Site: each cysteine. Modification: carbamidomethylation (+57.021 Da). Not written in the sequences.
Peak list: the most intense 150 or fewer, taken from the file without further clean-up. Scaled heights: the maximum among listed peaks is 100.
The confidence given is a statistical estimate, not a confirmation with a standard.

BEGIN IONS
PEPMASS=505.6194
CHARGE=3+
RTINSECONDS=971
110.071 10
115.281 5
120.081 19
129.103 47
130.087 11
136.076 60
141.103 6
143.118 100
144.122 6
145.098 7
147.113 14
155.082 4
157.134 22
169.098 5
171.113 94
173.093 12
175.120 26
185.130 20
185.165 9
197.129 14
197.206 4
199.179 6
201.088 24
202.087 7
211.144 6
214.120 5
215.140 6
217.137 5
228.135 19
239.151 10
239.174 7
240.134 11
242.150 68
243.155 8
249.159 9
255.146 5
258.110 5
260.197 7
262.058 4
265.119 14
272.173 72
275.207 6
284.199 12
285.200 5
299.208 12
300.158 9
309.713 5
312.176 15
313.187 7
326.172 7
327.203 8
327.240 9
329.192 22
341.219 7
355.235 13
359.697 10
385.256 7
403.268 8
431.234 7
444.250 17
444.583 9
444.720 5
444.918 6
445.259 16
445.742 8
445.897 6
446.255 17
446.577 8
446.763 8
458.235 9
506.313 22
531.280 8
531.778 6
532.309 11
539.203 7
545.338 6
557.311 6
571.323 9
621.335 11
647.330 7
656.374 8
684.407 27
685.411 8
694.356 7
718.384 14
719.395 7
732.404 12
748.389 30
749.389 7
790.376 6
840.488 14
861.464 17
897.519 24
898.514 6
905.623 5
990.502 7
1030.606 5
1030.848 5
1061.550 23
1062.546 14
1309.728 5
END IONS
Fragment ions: y1-H2O = 129.103 | y1-NH3 = 130.087 | a2 = 143.118 | a2 iso1 = 144.122 | y1 = 147.113 | b2 = 171.113 | int. GIA = 242.150 | int. GIA iso1 = 243.155 | y2 = 275.207 | b3 = 284.199 | b3 iso1 = 285.200 | int. VAE = 300.158 | a4 = 327.240 | int. GIAV = 341.219 | b4 = 355.235 | y3-H2O = 385.256 | y3 = 403.268 | y7^2 = 431.234 | y9^2 = 531.280 | y9^2 iso1 = 531.778 | y4 = 532.309 | y5 = 647.330 | y6 = 748.389 | y6 iso1 = 749.389 | y7 = 861.464 | y8 = 990.502 | y9 = 1061.550 | y9 iso1 = 1062.546
Interpretation: LGIAVAELTDEQKK
Confidence: 99%
Alternative assignments: n/a
Modified residues: none
Calculated monoisotopic mass: 1513.8352 Da
Matched intensity: 40%
Bonds covered: 12 of 13
Observed mass: 1513.836 Da
Residues the ladder does not order: L1-G2

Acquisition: The peptides come from proteins digested with trypsin. Recorded with HCD fragmentation (instrument: Q Exactive).